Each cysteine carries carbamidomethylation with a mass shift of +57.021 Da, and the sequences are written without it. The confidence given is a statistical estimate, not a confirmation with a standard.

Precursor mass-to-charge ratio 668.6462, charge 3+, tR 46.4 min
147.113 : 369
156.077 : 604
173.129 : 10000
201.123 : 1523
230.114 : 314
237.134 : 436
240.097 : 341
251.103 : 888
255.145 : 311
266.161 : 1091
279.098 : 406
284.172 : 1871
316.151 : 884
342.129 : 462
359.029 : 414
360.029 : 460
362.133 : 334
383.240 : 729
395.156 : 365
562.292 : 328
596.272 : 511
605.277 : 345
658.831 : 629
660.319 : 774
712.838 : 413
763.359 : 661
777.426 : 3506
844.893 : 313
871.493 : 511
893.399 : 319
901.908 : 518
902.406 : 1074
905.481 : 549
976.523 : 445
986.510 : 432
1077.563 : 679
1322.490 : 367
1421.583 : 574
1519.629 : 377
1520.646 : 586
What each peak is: 147.113 is y1 +K | 284.172 is y2 +H | 383.240 is y3 +V | 871.493 is y8 | 986.510 is y9 +N[+0.9840] | 562.292 is y10++ +H | 712.838 is y13++ +ADD | 763.359 is y14++ +T | 844.893 is y15++ +Y | 902.406 is y16++ +D | 201.123 is b2 +TV | 316.151 is b3 +D | 266.161 is y2-H2O | 893.399 is y16-H2O++ | 173.129 is a2 | 237.134 is int. VH | 251.103 is int. DY-CO | 279.098 is int. DY
Candidate sequences:
#1 TVDYTADDHN[+0.9840]GFNAVVHK - 0.90
Mods: deamidation on N10; Mass error: +7.3 ppm; Share of listed intensity explained: 62%; Bonds covered: 10 of 17; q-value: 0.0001; Protein's organism: Drosophila melanogaster

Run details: The sample comes from Drosophila melanogaster. Sample conditions: material: flight muscle. Peptides were produced with trypsin as the protease. The peptide ions were fragmented by HCD; the mass spectrometer was Q Exactive HF.